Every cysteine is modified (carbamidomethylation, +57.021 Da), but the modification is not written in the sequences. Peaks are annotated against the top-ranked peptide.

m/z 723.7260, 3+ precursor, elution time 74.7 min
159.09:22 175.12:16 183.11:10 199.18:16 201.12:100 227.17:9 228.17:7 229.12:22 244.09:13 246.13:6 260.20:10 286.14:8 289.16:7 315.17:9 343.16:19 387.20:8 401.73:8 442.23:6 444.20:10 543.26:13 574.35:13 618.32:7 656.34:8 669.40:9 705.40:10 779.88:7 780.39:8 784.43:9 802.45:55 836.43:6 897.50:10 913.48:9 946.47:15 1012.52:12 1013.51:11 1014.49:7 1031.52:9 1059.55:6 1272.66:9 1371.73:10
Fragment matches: 260.20 y2, 574.35 y5, 705.40 y6, 802.45 y7, 401.73 y7^2+, 1272.66 y11, 1371.73 y12, 229.12 b2, 286.14 b3, 343.16 b4, 897.50 b9, 1012.52 b10, 784.43 y7-H2O, 913.48 y8-NH3, 946.47 b18-H2O^2+, 201.12 a2, 315.17 a4, 228.17 internal VK, 244.09 internal GGE, 442.23 internal VDLN, 543.26 internal PMSQV, 656.34 internal PMSQVL
Call: DLGGEVVKVDLNQPMSQVLK
Estimated confidence: 0.99
Could also be: n/a
PTMs: none
Elemental formula: C94H161N25O31S
Precursor error: +2.3 ppm
Share of listed intensity explained: 68%
Backbone bonds with an ion: 10 of 19
Precursor neutral mass: 2168.156 Da

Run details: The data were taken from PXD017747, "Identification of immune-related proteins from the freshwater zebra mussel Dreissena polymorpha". Source organism: Dreissena polymorpha. The proteins had been digested by trypsin. Acquisition was done on Q Exactive HF.